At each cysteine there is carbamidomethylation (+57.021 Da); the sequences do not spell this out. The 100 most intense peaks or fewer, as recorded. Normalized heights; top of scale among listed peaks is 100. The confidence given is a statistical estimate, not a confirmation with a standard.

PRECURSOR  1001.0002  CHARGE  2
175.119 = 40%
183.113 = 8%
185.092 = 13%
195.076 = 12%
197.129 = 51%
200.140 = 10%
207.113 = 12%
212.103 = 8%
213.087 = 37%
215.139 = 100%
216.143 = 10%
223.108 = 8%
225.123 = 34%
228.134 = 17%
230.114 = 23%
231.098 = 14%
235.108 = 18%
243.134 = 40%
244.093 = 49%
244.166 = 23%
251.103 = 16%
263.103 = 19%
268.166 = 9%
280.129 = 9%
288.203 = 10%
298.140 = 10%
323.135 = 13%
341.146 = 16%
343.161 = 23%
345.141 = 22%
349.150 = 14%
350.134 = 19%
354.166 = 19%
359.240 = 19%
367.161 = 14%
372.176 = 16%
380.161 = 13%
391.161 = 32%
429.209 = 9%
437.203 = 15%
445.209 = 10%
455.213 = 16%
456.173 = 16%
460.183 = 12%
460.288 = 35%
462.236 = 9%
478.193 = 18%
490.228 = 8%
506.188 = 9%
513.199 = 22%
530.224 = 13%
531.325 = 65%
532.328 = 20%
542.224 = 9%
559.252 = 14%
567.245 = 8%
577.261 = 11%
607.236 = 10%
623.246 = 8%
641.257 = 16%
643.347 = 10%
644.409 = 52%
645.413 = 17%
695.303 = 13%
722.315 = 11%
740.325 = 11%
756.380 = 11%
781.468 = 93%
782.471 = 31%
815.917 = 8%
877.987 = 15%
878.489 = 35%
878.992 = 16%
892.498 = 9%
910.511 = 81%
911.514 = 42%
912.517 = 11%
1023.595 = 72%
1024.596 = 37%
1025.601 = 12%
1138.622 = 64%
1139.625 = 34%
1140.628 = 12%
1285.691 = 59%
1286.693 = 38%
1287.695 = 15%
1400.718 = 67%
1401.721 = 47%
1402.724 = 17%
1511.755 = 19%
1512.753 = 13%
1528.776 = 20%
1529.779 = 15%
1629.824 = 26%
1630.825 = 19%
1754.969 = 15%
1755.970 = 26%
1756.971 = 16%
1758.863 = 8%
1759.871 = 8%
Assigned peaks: y1 at 175.119; y2 at 288.203; y3 at 359.240; y4 at 460.288; y5 at 531.325; y6 at 644.409; y7 at 781.468; y8 at 910.511; y9 at 1023.595; y10 at 1138.622; y11 at 1285.691; y11(2+) at 643.347; y12 at 1400.718; y13 at 1528.776; y14 at 1629.824; y15 at 1758.863; b2 at 243.134; b3 at 372.176; y8-18 at 892.498; y13-17 at 1511.755; y13-17(2+) at 756.380; b2-18 at 225.123; b3-18 at 354.166; b4-18 at 455.213; a2 at 215.139; int TQ-18 at 212.103; int ET-18 at 213.087; int TQ at 230.114; int ET at 231.098; int DF-28 at 235.108; int QD at 244.093; int DF at 263.103; int TQD at 345.141; int QDF at 391.161; int QDFD at 506.188; a2 M+1 at 216.143; y5 M+1 at 532.328; y6 M+1 at 645.413; y7 M+1 at 782.471; y8 M+1 at 911.514; y8 M+2 at 912.517; y9 M+1 at 1024.596; y9 M+2 at 1025.601; y10 M+1 at 1139.625; y10 M+2 at 1140.628; y11 M+1 at 1286.693; y11 M+2 at 1287.695; y12 M+1 at 1401.721; y12 M+2 at 1402.724; y13-17 M+1 at 1512.753; y13 M+1 at 1529.779; y14 M+1 at 1630.825; y15 M+1 at 1759.871
Likeliest peptide: EIETQDFDIEHLATAIR
Assignment confidence: 0.99
Alternatives: none found
Formula: C87H137N23O31 | Error: +0.4 ppm | Cleavages seen: 15 of 16 | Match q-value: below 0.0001

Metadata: Source organism: Staphylococcus aureus. Conditions of this sample: strain: SA191REV (sequence type 239); material: cells; medium: LB. The digest was prepared with trypsin. The mass spectrometer was Q Exactive HF.